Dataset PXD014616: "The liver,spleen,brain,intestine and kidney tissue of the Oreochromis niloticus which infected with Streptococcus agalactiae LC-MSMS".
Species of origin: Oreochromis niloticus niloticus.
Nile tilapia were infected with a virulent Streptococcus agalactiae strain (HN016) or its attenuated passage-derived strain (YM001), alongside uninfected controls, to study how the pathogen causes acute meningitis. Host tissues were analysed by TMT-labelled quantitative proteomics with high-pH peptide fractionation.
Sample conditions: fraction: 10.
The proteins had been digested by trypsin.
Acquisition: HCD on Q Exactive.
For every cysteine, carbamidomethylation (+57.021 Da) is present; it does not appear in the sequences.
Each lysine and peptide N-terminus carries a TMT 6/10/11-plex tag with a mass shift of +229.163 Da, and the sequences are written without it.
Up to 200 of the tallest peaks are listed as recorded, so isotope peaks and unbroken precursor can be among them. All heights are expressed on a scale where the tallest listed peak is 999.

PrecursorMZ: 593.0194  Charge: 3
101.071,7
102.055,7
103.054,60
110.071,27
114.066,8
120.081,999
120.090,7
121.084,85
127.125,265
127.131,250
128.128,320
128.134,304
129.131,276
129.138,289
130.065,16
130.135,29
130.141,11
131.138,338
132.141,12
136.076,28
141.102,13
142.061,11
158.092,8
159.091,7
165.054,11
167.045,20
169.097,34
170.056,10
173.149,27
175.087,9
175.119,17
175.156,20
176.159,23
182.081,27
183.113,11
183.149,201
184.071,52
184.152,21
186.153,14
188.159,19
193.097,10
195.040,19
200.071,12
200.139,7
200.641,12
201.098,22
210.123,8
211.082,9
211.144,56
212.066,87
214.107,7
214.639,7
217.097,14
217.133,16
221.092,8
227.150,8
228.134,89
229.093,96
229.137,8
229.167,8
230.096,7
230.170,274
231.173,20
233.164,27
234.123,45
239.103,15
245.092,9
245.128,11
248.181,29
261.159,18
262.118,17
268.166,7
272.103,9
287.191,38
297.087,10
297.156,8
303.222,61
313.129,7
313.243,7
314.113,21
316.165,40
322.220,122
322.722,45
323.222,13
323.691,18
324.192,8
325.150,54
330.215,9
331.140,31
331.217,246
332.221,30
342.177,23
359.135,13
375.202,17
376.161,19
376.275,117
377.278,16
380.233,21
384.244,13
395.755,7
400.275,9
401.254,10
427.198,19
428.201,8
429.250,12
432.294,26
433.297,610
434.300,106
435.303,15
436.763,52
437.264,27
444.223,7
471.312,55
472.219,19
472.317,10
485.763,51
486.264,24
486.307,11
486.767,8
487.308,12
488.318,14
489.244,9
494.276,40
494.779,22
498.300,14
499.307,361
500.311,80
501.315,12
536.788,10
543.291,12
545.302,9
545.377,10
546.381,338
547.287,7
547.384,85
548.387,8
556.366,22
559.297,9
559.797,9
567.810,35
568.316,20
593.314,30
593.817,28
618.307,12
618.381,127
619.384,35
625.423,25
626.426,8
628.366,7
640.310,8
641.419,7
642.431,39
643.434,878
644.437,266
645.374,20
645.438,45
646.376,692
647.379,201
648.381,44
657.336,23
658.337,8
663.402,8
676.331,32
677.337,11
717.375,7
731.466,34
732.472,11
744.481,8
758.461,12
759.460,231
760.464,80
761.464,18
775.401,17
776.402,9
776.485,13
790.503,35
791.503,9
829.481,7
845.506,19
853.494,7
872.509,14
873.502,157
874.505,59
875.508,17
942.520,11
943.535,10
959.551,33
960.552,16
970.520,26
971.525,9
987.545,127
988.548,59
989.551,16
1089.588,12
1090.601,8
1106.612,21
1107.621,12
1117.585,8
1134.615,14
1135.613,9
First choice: TPAFLNNFPLGK (confidence 99%)
Chemical formula: C79[13C]8H135N17[15N]2O20; Calculated monoisotopic mass: 1776.0340 Da; Precursor error: +1.3 ppm; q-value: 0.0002; Protein's organism: Oreochromis niloticus; Residues the ladder does not order: P2-A3
Ion assignments: 120.081 [imm(F)], 643.434 [y4], 646.376 [b4], 433.297 [y2], 499.307 [b3], 131.138 [reporter], 546.381 [y3], 128.128 [reporter], 128.134 [reporter], 129.138 [reporter], 129.131 [reporter], 230.170 [whole tag], 644.437 [y4 13C], 127.125 [reporter], 127.131 [reporter], 331.217 [b1], 759.460 [b5], 647.379 [b4 13C], 183.149 [internal PL-CO], 873.502 [b6], 987.545 [b7], 618.381 [a4], 322.220 [y4 2+], 376.275 [y1], 434.300 [y2 13C], 229.093 [internal NN], 228.134 [internal LN], 547.384 [y3 13C], 121.084 [imm(F) 13C], 760.464 [b5 13C], 500.311 [b3 13C], 303.222 [a1], 874.505 [b6 13C], 988.548 [b7 13C], 211.144 [internal PL], 471.312 [a3], 645.438 [y4 13C2], 234.123 [internal NF-CO], 322.722 [y4 2+ 13C], 648.381 [b4 13C2], 316.165 [internal PAF], 619.384 [a4 13C], 790.503 [y5], 731.466 [a5], 169.097 [internal PA], 959.551 [a7], 332.221 [b1 13C], 130.135 [reporter], 233.164 [internal FL-CO], 970.520 [b7-NH3], 625.423 [y4-H2O], 342.177 [internal LNN], 657.336 [internal PAFLNN], 201.098 [internal NN-CO], 1106.612 [a8], 184.152 [internal PL-CO 13C], 231.173 [whole tag 13C], 845.506 [a6], 376.161 [internal NNF], 761.464 [b5 13C2], 261.159 [internal FL], 375.202 [internal FLN], 875.508 [b6 13C2], 262.118 [internal NF], 960.552 [a7 13C], 989.551 [b7 13C2], 377.278 [y1 13C], 217.133 [internal FP-CO], 435.303 [y2 13C2], 1134.615 [b8], 323.222 [y4 2+ 13C2], 141.102 [internal PA-CO], 543.291 [internal PAFLN], 429.250 [internal PAFL], 132.141 [reporter 13C], 1107.621 [a8 13C], 501.315 [b3 13C2], 732.472 [a5 13C], 245.128 [internal FP], 130.141 [reporter], 472.317 [a3 13C], 791.503 [y5 13C], 1135.613 [b8 13C], 971.525 [b7-NH3 13C], 489.244 [internal FLNN], 400.275 [a2], 548.387 [y3 13C2], 1117.585 [b8-NH3], 658.337 [internal PAFLNN 13C], 229.137 [internal LN 13C], 626.426 [y4-H2O 13C], 268.166 [internal PLG], 628.366 [b4-H2O], 200.139 [internal LN-CO], 230.096 [internal NN 13C], 395.755 [y5 2+]